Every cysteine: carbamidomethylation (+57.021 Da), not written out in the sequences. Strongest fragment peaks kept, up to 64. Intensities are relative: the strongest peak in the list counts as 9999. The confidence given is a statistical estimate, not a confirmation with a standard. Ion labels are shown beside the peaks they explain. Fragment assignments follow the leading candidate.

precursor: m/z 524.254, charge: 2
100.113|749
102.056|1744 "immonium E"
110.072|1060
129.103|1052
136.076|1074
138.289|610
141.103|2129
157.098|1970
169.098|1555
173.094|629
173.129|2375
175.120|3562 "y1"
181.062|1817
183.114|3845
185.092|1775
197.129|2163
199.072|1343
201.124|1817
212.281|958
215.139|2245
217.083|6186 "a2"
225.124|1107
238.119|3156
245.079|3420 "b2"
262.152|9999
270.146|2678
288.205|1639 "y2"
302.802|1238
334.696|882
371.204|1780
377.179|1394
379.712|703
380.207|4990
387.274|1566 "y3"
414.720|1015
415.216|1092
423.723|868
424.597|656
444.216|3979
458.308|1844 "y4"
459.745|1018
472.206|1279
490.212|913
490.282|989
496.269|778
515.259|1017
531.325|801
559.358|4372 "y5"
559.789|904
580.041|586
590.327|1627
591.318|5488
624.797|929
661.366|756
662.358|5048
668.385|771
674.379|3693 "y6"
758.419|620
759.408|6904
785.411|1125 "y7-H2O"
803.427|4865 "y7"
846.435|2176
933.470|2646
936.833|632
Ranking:
  DEEDTAVLR - almost certain
Elemental formula: C42H70N12O19
Monoisotopic mass: 1046.4880 Da
Bonds covered: 7 of 8
Order taken from the database: D1-E2

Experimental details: Organisms in this study: Mus musculus and Rattus norvegicus. Enzymatic digestion was performed using trypsin. Spectra were acquired by HCD fragmentation.